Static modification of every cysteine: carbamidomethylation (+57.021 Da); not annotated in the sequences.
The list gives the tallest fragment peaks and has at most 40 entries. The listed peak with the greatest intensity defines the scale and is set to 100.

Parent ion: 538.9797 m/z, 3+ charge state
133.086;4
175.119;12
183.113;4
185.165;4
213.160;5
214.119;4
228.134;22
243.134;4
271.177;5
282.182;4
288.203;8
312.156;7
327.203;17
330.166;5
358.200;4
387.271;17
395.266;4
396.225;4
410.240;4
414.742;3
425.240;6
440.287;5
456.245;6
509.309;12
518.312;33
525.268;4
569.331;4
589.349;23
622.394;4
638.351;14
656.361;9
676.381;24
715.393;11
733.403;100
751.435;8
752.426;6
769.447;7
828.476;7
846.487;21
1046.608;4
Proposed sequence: INVLESLLGSAMVLR - 0.99
PTMs: none | Precursor mass error: -0.1 ppm | Intensity explained: 87% | Backbone bonds with an ion: 13 of 14 | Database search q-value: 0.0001 | Measured neutral mass: 1613.917 Da | Stretches of unproven order: I1-N2
Assigned peaks:
133.086;4 "?"
175.119;12 "y1"
183.113;4 "?"
185.165;4 "internal VL-CO"
213.160;5 "internal VL"
214.119;4 "internal NV"
228.134;22 "b2"
243.134;4 "internal LE"
271.177;5 "y2-NH3"
282.182;4 "?"
288.203;8 "y2"
312.156;7 "internal LES-H2O"
327.203;17 "b3"
330.166;5 "internal LES"
358.200;4 "y7-H2O(2+)"
387.271;17 "y3"
395.266;4 "?"
396.225;4 "?"
410.240;4 "?"
414.742;3 "y8-H2O(2+)"
425.240;6 "?"
440.287;5 "b4"
456.245;6 "internal NVLE"
509.309;12 "?"
518.312;33 "y4"
525.268;4 "?"
569.331;4 "b5"
589.349;23 "y5"
622.394;4 "?"
638.351;14 "b6-H2O"
656.361;9 "b6"
676.381;24 "y6"
715.393;11 "y7-H2O"
733.403;100 "y7"
751.435;8 "?"
752.426;6 "b7-NH3"
769.447;7 "b7"
828.476;7 "y8-H2O"
846.487;21 "y8"
1046.608;4 "y10"

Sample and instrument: Sampled organism(s): Synechocystis sp. PCC 6803 substr. GT-I. Sample conditions: strain: PCC 6803 substrain GT-I; material: cells; medium: BG-11; setting: turbidostat photobioreactor, artificial day-night light regime, 7% CO2. Cleavage enzyme: trypsin. Instrument: Q Exactive HF (fragmentation by HCD).